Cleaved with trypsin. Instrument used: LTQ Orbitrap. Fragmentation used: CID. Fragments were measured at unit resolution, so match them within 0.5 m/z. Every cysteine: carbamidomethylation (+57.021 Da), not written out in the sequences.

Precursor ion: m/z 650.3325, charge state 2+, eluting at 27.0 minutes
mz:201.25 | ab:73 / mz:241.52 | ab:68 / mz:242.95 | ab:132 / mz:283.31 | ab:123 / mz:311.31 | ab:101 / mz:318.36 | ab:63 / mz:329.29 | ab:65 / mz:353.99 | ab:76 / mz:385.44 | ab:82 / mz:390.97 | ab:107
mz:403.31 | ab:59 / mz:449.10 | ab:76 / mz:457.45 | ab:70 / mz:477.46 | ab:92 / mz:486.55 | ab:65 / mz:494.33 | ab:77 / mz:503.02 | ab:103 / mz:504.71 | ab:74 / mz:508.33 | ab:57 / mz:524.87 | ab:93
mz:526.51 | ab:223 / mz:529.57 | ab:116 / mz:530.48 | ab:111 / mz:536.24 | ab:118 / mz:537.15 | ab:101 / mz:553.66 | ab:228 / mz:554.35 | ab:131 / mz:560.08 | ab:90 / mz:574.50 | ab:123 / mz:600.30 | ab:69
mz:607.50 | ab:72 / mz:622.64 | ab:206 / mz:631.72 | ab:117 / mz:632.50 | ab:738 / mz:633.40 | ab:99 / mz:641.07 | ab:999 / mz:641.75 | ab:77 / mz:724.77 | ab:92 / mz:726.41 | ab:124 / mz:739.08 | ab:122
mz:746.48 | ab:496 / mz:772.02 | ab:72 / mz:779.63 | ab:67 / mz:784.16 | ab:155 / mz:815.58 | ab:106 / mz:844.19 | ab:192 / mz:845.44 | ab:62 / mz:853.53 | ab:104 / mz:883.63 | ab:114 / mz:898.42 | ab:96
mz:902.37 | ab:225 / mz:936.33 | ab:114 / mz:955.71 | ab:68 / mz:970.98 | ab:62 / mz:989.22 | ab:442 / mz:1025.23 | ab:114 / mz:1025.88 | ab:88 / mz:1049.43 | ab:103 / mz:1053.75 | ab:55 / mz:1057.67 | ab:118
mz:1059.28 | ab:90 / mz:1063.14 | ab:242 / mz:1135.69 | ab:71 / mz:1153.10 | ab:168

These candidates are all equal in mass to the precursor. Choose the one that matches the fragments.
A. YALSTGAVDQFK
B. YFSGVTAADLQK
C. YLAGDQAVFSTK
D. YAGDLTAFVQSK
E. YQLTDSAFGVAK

Choice B, YFSGVTAADLQK. A count of matched b and y ions gives 4 for A, 11 for B, 2 for C, 3 for D and 3 for E.

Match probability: 99%
Assignments: 283.31: a2; 311.31: b2; 503.02: y4; 536.24: b5-H2O; 554.35: b5; 574.50: y5; 641.07: precursor-H2O++; 726.41: b7; 746.48: y7; 902.37: y9; 989.22: y10; 1135.69: b11-H2O